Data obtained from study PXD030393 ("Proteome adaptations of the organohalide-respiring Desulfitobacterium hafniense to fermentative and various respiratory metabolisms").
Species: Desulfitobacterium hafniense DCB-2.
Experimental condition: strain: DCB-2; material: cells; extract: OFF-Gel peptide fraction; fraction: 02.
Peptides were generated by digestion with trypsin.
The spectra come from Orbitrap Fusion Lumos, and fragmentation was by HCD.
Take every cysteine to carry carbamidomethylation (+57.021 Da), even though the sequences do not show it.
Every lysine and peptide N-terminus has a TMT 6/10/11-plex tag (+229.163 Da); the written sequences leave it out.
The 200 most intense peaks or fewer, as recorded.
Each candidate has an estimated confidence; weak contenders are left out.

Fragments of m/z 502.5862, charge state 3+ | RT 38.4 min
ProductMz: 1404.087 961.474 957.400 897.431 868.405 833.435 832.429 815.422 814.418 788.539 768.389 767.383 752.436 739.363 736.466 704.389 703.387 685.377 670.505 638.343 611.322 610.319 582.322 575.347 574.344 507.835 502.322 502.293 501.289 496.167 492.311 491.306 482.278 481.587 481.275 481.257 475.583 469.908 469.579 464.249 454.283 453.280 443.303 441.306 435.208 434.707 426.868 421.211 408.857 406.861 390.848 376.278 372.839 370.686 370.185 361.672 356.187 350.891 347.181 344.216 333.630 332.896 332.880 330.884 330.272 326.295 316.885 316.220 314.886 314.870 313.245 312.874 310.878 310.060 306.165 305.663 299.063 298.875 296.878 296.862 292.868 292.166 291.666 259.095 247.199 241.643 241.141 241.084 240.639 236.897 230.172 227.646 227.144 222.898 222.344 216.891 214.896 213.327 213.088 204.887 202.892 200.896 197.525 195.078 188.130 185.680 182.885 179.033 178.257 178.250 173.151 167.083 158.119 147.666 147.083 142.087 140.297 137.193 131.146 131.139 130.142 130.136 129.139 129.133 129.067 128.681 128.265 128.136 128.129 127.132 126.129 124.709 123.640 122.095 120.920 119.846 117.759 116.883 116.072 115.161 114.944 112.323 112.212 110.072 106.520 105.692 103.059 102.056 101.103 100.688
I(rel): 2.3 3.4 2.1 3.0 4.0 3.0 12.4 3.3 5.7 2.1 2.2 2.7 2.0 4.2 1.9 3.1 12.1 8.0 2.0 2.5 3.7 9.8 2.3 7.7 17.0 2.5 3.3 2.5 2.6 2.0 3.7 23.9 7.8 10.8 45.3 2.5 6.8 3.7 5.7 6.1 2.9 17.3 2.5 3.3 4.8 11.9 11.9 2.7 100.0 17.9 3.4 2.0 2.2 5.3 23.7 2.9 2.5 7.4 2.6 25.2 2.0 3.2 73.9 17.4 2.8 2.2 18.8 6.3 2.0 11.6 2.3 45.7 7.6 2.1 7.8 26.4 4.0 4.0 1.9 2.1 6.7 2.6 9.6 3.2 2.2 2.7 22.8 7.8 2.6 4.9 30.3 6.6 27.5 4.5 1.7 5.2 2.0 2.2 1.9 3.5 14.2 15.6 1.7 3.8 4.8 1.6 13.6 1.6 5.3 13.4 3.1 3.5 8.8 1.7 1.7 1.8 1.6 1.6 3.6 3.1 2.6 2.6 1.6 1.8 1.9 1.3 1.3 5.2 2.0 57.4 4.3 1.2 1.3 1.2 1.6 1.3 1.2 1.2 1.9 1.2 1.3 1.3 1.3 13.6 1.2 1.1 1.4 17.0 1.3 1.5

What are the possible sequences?
NHEEEM(+15.99)KD
Assignment confidence: 99%
Close rivals: -

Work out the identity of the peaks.
imm(E) (102.056) | imm(E) iso1 (103.059) | imm(H) (110.072) | tag reporter (126.129) | tag reporter (127.132) | tag reporter (128.129) | tag reporter (128.136) | tag reporter (129.133) | tag reporter (129.139) | tag reporter (130.136) | tag reporter (130.142) | tag reporter (131.139) | tag reporter (131.146) | whole tag (230.172) | b2++ (241.141) | b2++ iso1 (241.643) | b3++ (305.663) | b3++ iso1 (306.165) | a1 (316.220) | b1 (344.216) | b4-NH3++ (361.672) | b4++ (370.185) | b4++ iso1 (370.686) | b5++ (434.707) | b5++ iso1 (435.208) | a2 (453.280) | a2 iso1 (454.283) | b2-NH3 (464.249) | b2 (481.275) | b2 iso1 (482.278) | y2 (491.306) | y2 iso1 (492.311) | y3-CH4SO (574.344) | y3-CH4SO iso1 (575.347) | a3 (582.322) | b3 (610.319) | b3 iso1 (611.322) | y3 (638.343) | y4-CH4SO (703.387) | y4-CH4SO iso1 (704.389) | b4 (739.363) | y4 (767.383) | y4 iso1 (768.389) | y5-CH4SO (832.429) | y5-CH4SO iso1 (833.435) | b5 (868.405) | y6-CH4SO (961.474)